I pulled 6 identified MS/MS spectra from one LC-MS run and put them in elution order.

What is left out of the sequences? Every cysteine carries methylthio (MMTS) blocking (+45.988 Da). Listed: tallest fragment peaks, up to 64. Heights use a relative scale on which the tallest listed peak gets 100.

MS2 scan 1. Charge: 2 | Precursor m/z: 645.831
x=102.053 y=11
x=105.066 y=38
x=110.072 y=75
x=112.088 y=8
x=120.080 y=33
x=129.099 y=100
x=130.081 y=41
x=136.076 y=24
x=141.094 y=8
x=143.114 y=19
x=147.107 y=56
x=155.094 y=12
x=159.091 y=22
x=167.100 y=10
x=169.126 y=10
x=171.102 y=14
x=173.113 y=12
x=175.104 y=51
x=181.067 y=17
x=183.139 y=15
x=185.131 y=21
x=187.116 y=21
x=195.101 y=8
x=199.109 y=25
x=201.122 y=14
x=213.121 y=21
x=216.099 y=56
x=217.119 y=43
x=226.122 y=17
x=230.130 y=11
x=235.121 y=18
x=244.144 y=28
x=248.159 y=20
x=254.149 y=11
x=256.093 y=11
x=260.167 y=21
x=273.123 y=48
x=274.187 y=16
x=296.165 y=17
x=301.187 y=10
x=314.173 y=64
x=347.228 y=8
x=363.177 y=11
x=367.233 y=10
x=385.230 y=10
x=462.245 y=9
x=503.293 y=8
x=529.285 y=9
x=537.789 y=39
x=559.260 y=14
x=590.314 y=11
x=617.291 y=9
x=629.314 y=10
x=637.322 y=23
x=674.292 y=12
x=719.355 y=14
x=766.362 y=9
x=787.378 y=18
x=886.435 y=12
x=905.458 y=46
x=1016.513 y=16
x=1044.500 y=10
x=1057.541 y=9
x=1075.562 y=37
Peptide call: SQGISVENESLK
ID confidence: 99%
PTMs: none
Molecular formula: C53H91N15O22
Calculated monoisotopic mass: 1289.6463 Da
Peak labels:
x=102.053 y=11 <immonium E>
x=105.066 y=38 <n/a>
x=110.072 y=75 <n/a>
x=112.088 y=8 <n/a>
x=120.080 y=33 <n/a>
x=129.099 y=100 <n/a>
x=130.081 y=41 <n/a>
x=136.076 y=24 <n/a>
x=141.094 y=8 <n/a>
x=143.114 y=19 <n/a>
x=147.107 y=56 <n/a>
x=155.094 y=12 <n/a>
x=159.091 y=22 <n/a>
x=167.100 y=10 <n/a>
x=169.126 y=10 <n/a>
x=171.102 y=14 <n/a>
x=173.113 y=12 <n/a>
x=175.104 y=51 <n/a>
x=181.067 y=17 <n/a>
x=183.139 y=15 <n/a>
x=185.131 y=21 <n/a>
x=187.116 y=21 <n/a>
x=195.101 y=8 <n/a>
x=199.109 y=25 <n/a>
x=201.122 y=14 <n/a>
x=213.121 y=21 <n/a>
x=216.099 y=56 <b2>
x=217.119 y=43 <n/a>
x=226.122 y=17 <n/a>
x=230.130 y=11 <n/a>
x=235.121 y=18 <n/a>
x=244.144 y=28 <n/a>
x=248.159 y=20 <n/a>
x=254.149 y=11 <n/a>
x=256.093 y=11 <b3-NH3>
x=260.167 y=21 <n/a>
x=273.123 y=48 <b3>
x=274.187 y=16 <n/a>
x=296.165 y=17 <n/a>
x=301.187 y=10 <n/a>
x=314.173 y=64 <n/a>
x=347.228 y=8 <y3>
x=363.177 y=11 <n/a>
x=367.233 y=10 <n/a>
x=385.230 y=10 <n/a>
x=462.245 y=9 <n/a>
x=503.293 y=8 <n/a>
x=529.285 y=9 <y10-H2O^2>
x=537.789 y=39 <n/a>
x=559.260 y=14 <n/a>
x=590.314 y=11 <y5>
x=617.291 y=9 <n/a>
x=629.314 y=10 <n/a>
x=637.322 y=23 <p-NH3^2>
x=674.292 y=12 <n/a>
x=719.355 y=14 <y6>
x=766.362 y=9 <n/a>
x=787.378 y=18 <n/a>
x=886.435 y=12 <n/a>
x=905.458 y=46 <y8>
x=1016.513 y=16 <n/a>
x=1044.500 y=10 <n/a>
x=1057.541 y=9 <y10-H2O>
x=1075.562 y=37 <y10>

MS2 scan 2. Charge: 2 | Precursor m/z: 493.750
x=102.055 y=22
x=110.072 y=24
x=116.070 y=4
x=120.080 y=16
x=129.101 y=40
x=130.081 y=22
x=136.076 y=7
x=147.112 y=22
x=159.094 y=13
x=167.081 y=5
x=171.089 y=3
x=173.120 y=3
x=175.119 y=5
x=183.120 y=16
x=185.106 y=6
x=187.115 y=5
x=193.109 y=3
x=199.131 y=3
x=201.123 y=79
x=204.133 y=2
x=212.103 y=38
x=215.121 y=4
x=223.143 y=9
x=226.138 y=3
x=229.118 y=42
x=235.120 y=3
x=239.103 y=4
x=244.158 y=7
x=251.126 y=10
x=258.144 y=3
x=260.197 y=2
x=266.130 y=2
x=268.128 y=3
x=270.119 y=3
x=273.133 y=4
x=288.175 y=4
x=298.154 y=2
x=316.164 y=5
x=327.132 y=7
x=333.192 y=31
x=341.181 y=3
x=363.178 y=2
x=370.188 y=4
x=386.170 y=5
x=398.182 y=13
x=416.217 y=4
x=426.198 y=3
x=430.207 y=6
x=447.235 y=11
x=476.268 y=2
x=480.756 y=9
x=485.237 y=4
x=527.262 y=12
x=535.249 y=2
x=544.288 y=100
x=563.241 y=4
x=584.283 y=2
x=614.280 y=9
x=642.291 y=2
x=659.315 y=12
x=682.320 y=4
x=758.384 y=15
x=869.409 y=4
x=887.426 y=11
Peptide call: VEVDPNWK
ID confidence: 99%
PTMs: none
Molecular formula: C45H67N11O14
Calculated monoisotopic mass: 985.4869 Da
Peak labels:
x=102.055 y=22 <immonium E>
x=110.072 y=24 <n/a>
x=116.070 y=4 <n/a>
x=120.080 y=16 <n/a>
x=129.101 y=40 <y1-H2O>
x=130.081 y=22 <n/a>
x=136.076 y=7 <n/a>
x=147.112 y=22 <y1>
x=159.094 y=13 <immonium W>
x=167.081 y=5 <n/a>
x=171.089 y=3 <n/a>
x=173.120 y=3 <n/a>
x=175.119 y=5 <n/a>
x=183.120 y=16 <n/a>
x=185.106 y=6 <n/a>
x=187.115 y=5 <n/a>
x=193.109 y=3 <n/a>
x=199.131 y=3 <n/a>
x=201.123 y=79 <a2>
x=204.133 y=2 <n/a>
x=212.103 y=38 <int PN>
x=215.121 y=4 <n/a>
x=223.143 y=9 <n/a>
x=226.138 y=3 <n/a>
x=229.118 y=42 <b2>
x=235.120 y=3 <n/a>
x=239.103 y=4 <n/a>
x=244.158 y=7 <n/a>
x=251.126 y=10 <n/a>
x=258.144 y=3 <n/a>
x=260.197 y=2 <n/a>
x=266.130 y=2 <n/a>
x=268.128 y=3 <n/a>
x=270.119 y=3 <n/a>
x=273.133 y=4 <n/a>
x=288.175 y=4 <n/a>
x=298.154 y=2 <n/a>
x=316.164 y=5 <y2-NH3>
x=327.132 y=7 <int DPN>
x=333.192 y=31 <y2>
x=341.181 y=3 <n/a>
x=363.178 y=2 <n/a>
x=370.188 y=4 <n/a>
x=386.170 y=5 <n/a>
x=398.182 y=13 <int PNW>
x=416.217 y=4 <n/a>
x=426.198 y=3 <int VDPN>
x=430.207 y=6 <y3-NH3>
x=447.235 y=11 <y3>
x=476.268 y=2 <n/a>
x=480.756 y=9 <n/a>
x=485.237 y=4 <p-NH3^2>
x=527.262 y=12 <y4-NH3>
x=535.249 y=2 <n/a>
x=544.288 y=100 <y4>
x=563.241 y=4 <n/a>
x=584.283 y=2 <n/a>
x=614.280 y=9 <n/a>
x=642.291 y=2 <y5-NH3>
x=659.315 y=12 <y5>
x=682.320 y=4 <n/a>
x=758.384 y=15 <y6>
x=869.409 y=4 <y7-H2O>
x=887.426 y=11 <y7>

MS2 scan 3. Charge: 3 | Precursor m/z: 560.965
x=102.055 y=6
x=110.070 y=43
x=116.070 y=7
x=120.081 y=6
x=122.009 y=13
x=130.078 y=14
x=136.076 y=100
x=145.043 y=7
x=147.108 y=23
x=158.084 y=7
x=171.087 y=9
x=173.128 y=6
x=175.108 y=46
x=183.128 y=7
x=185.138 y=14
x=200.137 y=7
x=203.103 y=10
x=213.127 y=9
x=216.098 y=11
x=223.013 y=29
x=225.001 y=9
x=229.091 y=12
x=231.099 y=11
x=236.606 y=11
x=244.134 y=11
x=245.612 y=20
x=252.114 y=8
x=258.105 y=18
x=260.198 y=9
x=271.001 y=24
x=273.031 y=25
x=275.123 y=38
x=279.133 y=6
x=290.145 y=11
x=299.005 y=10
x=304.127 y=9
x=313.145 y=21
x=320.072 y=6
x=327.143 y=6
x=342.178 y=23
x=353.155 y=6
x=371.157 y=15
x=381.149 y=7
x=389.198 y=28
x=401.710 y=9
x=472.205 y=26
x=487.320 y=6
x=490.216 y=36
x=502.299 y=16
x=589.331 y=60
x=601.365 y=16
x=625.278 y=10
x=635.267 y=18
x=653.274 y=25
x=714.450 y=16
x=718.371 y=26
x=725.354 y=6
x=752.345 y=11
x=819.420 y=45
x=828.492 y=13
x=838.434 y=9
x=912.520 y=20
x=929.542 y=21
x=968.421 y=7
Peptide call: HHNTYVTNLNNLIK
ID confidence: 99%
PTMs: none
Molecular formula: C74H117N23O22
Calculated monoisotopic mass: 1679.8744 Da
From protein: Superoxide dismutase [Fe] (sodB, Q0PBW9)
Protein positions: 30-43
Peak labels:
x=102.055 y=6 <n/a>
x=110.070 y=43 <immonium H>
x=116.070 y=7 <n/a>
x=120.081 y=6 <n/a>
x=122.009 y=13 <n/a>
x=130.078 y=14 <n/a>
x=136.076 y=100 <immonium Y>
x=145.043 y=7 <n/a>
x=147.108 y=23 <n/a>
x=158.084 y=7 <n/a>
x=171.087 y=9 <n/a>
x=173.128 y=6 <n/a>
x=175.108 y=46 <n/a>
x=183.128 y=7 <n/a>
x=185.138 y=14 <n/a>
x=200.137 y=7 <n/a>
x=203.103 y=10 <n/a>
x=213.127 y=9 <n/a>
x=216.098 y=11 <int NT>
x=223.013 y=29 <n/a>
x=225.001 y=9 <n/a>
x=229.091 y=12 <int NN>
x=231.099 y=11 <n/a>
x=236.606 y=11 <b4-H2O^2>
x=244.134 y=11 <n/a>
x=245.612 y=20 <b4^2>
x=252.114 y=8 <n/a>
x=258.105 y=18 <n/a>
x=260.198 y=9 <y2>
x=271.001 y=24 <n/a>
x=273.031 y=25 <n/a>
x=275.123 y=38 <b2>
x=279.133 y=6 <n/a>
x=290.145 y=11 <n/a>
x=299.005 y=10 <n/a>
x=304.127 y=9 <n/a>
x=313.145 y=21 <n/a>
x=320.072 y=6 <n/a>
x=327.143 y=6 <b5^2>
x=342.178 y=23 <int NLN>
x=353.155 y=6 <int HNT>
x=371.157 y=15 <b3-H2O>
x=381.149 y=7 <n/a>
x=389.198 y=28 <n/a>
x=401.710 y=9 <n/a>
x=472.205 y=26 <b4-H2O>
x=487.320 y=6 <y4>
x=490.216 y=36 <b4>
x=502.299 y=16 <n/a>
x=589.331 y=60 <n/a>
x=601.365 y=16 <y5>
x=625.278 y=10 <a5>
x=635.267 y=18 <b5-H2O>
x=653.274 y=25 <b5>
x=714.450 y=16 <y6>
x=718.371 y=26 <n/a>
x=725.354 y=6 <n/a>
x=752.345 y=11 <b6>
x=819.420 y=45 <n/a>
x=828.492 y=13 <y7>
x=838.434 y=9 <n/a>
x=912.520 y=20 <y8-NH3>
x=929.542 y=21 <y8>
x=968.421 y=7 <n/a>

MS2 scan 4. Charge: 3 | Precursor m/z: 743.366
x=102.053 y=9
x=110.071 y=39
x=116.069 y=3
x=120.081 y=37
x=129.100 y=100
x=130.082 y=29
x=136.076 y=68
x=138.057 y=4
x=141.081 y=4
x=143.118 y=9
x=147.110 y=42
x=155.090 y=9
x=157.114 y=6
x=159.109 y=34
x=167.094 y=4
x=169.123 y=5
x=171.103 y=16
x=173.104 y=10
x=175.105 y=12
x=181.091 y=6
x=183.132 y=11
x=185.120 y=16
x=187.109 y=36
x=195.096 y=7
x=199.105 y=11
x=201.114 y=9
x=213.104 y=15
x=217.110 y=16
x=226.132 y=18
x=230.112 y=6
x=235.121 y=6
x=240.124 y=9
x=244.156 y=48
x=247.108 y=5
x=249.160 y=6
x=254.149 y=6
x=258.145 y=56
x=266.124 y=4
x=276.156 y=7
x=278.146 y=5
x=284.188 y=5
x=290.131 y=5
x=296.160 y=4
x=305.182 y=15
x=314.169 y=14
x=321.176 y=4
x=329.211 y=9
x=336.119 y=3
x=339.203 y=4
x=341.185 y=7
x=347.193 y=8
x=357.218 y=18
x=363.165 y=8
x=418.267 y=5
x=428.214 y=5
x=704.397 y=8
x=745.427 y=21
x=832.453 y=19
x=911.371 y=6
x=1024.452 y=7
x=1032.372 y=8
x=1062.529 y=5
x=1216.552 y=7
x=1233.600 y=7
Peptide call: SVAVIYGSAM(+15.99)GNTEGAANTIASK
ID confidence: 90%
PTMs: oxidation on M10
Molecular formula: C93H154N26O35S
Calculated monoisotopic mass: 2227.0791 Da
Peak labels:
x=102.053 y=9 <n/a>
x=110.071 y=39 <n/a>
x=116.069 y=3 <n/a>
x=120.081 y=37 <n/a>
x=129.100 y=100 <n/a>
x=130.082 y=29 <n/a>
x=136.076 y=68 <immonium Y>
x=138.057 y=4 <n/a>
x=141.081 y=4 <n/a>
x=143.118 y=9 <n/a>
x=147.110 y=42 <n/a>
x=155.090 y=9 <n/a>
x=157.114 y=6 <n/a>
x=159.109 y=34 <n/a>
x=167.094 y=4 <n/a>
x=169.123 y=5 <n/a>
x=171.103 y=16 <n/a>
x=173.104 y=10 <n/a>
x=175.105 y=12 <n/a>
x=181.091 y=6 <n/a>
x=183.132 y=11 <n/a>
x=185.120 y=16 <n/a>
x=187.109 y=36 <b2>
x=195.096 y=7 <n/a>
x=199.105 y=11 <n/a>
x=201.114 y=9 <n/a>
x=213.104 y=15 <n/a>
x=217.110 y=16 <n/a>
x=226.132 y=18 <n/a>
x=230.112 y=6 <n/a>
x=235.121 y=6 <n/a>
x=240.124 y=9 <n/a>
x=244.156 y=48 <n/a>
x=247.108 y=5 <n/a>
x=249.160 y=6 <n/a>
x=254.149 y=6 <n/a>
x=258.145 y=56 <b3>
x=266.124 y=4 <n/a>
x=276.156 y=7 <n/a>
x=278.146 y=5 <n/a>
x=284.188 y=5 <n/a>
x=290.131 y=5 <n/a>
x=296.160 y=4 <n/a>
x=305.182 y=15 <y3>
x=314.169 y=14 <n/a>
x=321.176 y=4 <n/a>
x=329.211 y=9 <n/a>
x=336.119 y=3 <n/a>
x=339.203 y=4 <b4-H2O>
x=341.185 y=7 <n/a>
x=347.193 y=8 <n/a>
x=357.218 y=18 <b4>
x=363.165 y=8 <n/a>
x=418.267 y=5 <y4>
x=428.214 y=5 <n/a>
x=704.397 y=8 <y7>
x=745.427 y=21 <n/a>
x=832.453 y=19 <y9>
x=911.371 y=6 <n/a>
x=1024.452 y=7 <n/a>
x=1032.372 y=8 <n/a>
x=1062.529 y=5 <y11>
x=1216.552 y=7 <n/a>
x=1233.600 y=7 <y13>

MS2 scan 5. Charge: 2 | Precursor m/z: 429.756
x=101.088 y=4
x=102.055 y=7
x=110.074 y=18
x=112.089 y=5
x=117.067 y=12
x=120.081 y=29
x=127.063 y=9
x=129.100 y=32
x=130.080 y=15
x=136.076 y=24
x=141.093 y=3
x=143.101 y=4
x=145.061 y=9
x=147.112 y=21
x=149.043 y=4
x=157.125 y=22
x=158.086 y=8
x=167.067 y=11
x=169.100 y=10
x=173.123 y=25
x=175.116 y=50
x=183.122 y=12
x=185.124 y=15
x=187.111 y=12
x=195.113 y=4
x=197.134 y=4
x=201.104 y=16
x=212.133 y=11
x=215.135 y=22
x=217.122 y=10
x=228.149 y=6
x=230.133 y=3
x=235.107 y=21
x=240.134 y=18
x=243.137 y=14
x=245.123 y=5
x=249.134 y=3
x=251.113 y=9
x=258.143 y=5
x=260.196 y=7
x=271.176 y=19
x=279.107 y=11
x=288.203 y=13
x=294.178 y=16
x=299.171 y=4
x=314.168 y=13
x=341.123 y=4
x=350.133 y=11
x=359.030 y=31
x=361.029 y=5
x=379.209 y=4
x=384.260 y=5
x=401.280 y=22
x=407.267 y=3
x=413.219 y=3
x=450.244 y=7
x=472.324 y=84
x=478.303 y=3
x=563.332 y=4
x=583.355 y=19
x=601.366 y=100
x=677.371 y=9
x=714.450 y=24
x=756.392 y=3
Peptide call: GSLEALIR
ID confidence: 99%
PTMs: none
Molecular formula: C37H67N11O12
Calculated monoisotopic mass: 857.4971 Da
Peak labels:
x=101.088 y=4 <n/a>
x=102.055 y=7 <immonium E>
x=110.074 y=18 <n/a>
x=112.089 y=5 <n/a>
x=117.067 y=12 <a2>
x=120.081 y=29 <n/a>
x=127.063 y=9 <n/a>
x=129.100 y=32 <n/a>
x=130.080 y=15 <n/a>
x=136.076 y=24 <n/a>
x=141.093 y=3 <n/a>
x=143.101 y=4 <n/a>
x=145.061 y=9 <b2>
x=147.112 y=21 <n/a>
x=149.043 y=4 <n/a>
x=157.125 y=22 <n/a>
x=158.086 y=8 <n/a>
x=167.067 y=11 <n/a>
x=169.100 y=10 <n/a>
x=173.123 y=25 <n/a>
x=175.116 y=50 <y1>
x=183.122 y=12 <n/a>
x=185.124 y=15 <n/a>
x=187.111 y=12 <n/a>
x=195.113 y=4 <n/a>
x=197.134 y=4 <n/a>
x=201.104 y=16 <n/a>
x=212.133 y=11 <n/a>
x=215.135 y=22 <n/a>
x=217.122 y=10 <n/a>
x=228.149 y=6 <y4-NH3^2>
x=230.133 y=3 <n/a>
x=235.107 y=21 <n/a>
x=240.134 y=18 <b3-H2O>
x=243.137 y=14 <n/a>
x=245.123 y=5 <n/a>
x=249.134 y=3 <n/a>
x=251.113 y=9 <n/a>
x=258.143 y=5 <b3>
x=260.196 y=7 <n/a>
x=271.176 y=19 <y2-NH3>
x=279.107 y=11 <n/a>
x=288.203 y=13 <y2>
x=294.178 y=16 <n/a>
x=299.171 y=4 <n/a>
x=314.168 y=13 <n/a>
x=341.123 y=4 <n/a>
x=350.133 y=11 <n/a>
x=359.030 y=31 <n/a>
x=361.029 y=5 <n/a>
x=379.209 y=4 <n/a>
x=384.260 y=5 <y3-NH3>
x=401.280 y=22 <n/a>
x=407.267 y=3 <n/a>
x=413.219 y=3 <n/a>
x=450.244 y=7 <n/a>
x=472.324 y=84 <y4>
x=478.303 y=3 <n/a>
x=563.332 y=4 <n/a>
x=583.355 y=19 <y5-H2O>
x=601.366 y=100 <y5>
x=677.371 y=9 <n/a>
x=714.450 y=24 <y6>
x=756.392 y=3 <n/a>

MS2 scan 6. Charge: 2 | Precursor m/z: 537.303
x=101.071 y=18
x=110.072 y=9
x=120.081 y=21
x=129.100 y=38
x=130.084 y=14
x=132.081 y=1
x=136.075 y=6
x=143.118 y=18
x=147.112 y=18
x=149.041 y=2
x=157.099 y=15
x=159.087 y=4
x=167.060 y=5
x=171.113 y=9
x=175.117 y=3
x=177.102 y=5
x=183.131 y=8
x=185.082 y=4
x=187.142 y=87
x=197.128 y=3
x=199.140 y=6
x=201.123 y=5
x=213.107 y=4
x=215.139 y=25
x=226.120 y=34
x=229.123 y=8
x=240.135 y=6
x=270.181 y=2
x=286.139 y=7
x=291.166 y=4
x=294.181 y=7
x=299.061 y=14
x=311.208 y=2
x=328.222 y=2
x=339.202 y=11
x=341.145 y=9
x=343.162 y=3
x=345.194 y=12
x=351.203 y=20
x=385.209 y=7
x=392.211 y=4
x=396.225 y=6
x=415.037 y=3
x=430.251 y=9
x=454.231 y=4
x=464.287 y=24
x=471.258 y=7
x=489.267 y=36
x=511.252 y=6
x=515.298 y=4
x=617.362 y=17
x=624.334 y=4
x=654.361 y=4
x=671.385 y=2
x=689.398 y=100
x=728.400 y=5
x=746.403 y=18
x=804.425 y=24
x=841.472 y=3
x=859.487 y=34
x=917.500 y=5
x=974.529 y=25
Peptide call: VGIDPQIGFK
ID confidence: 99%
PTMs: none
Molecular formula: C50H80N12O14
Calculated monoisotopic mass: 1072.5917 Da
From protein: Succinate--CoA ligase [ADP-forming] subunit beta (sucC, A8FKV6)
Protein positions: 147-156
Peak labels:
x=101.071 y=18 <immonium Q>
x=110.072 y=9 <n/a>
x=120.081 y=21 <immonium F>
x=129.100 y=38 <a2>
x=130.084 y=14 <y1-NH3>
x=132.081 y=1 <n/a>
x=136.075 y=6 <n/a>
x=143.118 y=18 <n/a>
x=147.112 y=18 <y1>
x=149.041 y=2 <n/a>
x=157.099 y=15 <b2>
x=159.087 y=4 <n/a>
x=167.060 y=5 <n/a>
x=171.113 y=9 <n/a>
x=175.117 y=3 <n/a>
x=177.102 y=5 <n/a>
x=183.131 y=8 <n/a>
x=185.082 y=4 <n/a>
x=187.142 y=87 <n/a>
x=197.128 y=3 <n/a>
x=199.140 y=6 <n/a>
x=201.123 y=5 <n/a>
x=213.107 y=4 <n/a>
x=215.139 y=25 <n/a>
x=226.120 y=34 <n/a>
x=229.123 y=8 <n/a>
x=240.135 y=6 <n/a>
x=270.181 y=2 <b3>
x=286.139 y=7 <int GID>
x=291.166 y=4 <n/a>
x=294.181 y=7 <y2>
x=299.061 y=14 <n/a>
x=311.208 y=2 <n/a>
x=328.222 y=2 <n/a>
x=339.202 y=11 <int PQI>
x=341.145 y=9 <int DPQ>
x=343.162 y=3 <n/a>
x=345.194 y=12 <n/a>
x=351.203 y=20 <y3>
x=385.209 y=7 <b4>
x=392.211 y=4 <n/a>
x=396.225 y=6 <int PQIG>
x=415.037 y=3 <n/a>
x=430.251 y=9 <n/a>
x=454.231 y=4 <int IDPQ>
x=464.287 y=24 <y4>
x=471.258 y=7 <n/a>
x=489.267 y=36 <n/a>
x=511.252 y=6 <n/a>
x=515.298 y=4 <n/a>
x=617.362 y=17 <n/a>
x=624.334 y=4 <n/a>
x=654.361 y=4 <n/a>
x=671.385 y=2 <n/a>
x=689.398 y=100 <y6>
x=728.400 y=5 <n/a>
x=746.403 y=18 <n/a>
x=804.425 y=24 <y7>
x=841.472 y=3 <n/a>
x=859.487 y=34 <n/a>
x=917.500 y=5 <y8>
x=974.529 y=25 <y9>

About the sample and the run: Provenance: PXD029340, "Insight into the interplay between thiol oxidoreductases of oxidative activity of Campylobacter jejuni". The sample was prepared from Campylobacter jejuni subsp. jejuni 81116. The study characterises the oxidative Dsb disulfide-bond system of Campylobacter jejuni, combining structural and biochemical work on two monomeric DsbA proteins. Comparative proteomics of periplasmic extracts compared wild-type cells with a double mutant lacking DsbA1 and C8J_1298, with three biological replicates each, to identify Dsb substrates. Experimental condition: strain: 81116; genome: CP000814; material: cells; extract: periplasmic proteins (osmotic shock, TCA precipitation); medium: BHI with 5% fetal bovine serum; time: 16-18 h; setting: microaerobic, 37 °C. The digesting enzyme was trypsin. The instrument in this experiment was Q Exactive.